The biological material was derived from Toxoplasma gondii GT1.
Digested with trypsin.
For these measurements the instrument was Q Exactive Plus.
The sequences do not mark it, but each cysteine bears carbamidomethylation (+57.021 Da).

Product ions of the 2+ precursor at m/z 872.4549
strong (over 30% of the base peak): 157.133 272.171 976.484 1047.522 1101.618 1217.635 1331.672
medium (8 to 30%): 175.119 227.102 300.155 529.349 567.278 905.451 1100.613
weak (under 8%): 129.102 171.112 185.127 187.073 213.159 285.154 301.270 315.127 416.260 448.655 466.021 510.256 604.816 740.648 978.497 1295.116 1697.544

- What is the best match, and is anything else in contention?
  #1 IGELNGIAACTDLLQR (confidence 99%)

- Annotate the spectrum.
  175.119 y1; 416.260 y3; 529.349 y4; 905.451 y7; 976.484 y8; 1047.522 y9; 1217.635 y11; 1331.672 y12; 171.112 b2; 300.155 b3; 510.256 b5-NH3; 567.278 b6-NH3; 157.133 int IA-CO; 185.127 int IA; 187.073 int GE; 285.154 int LNG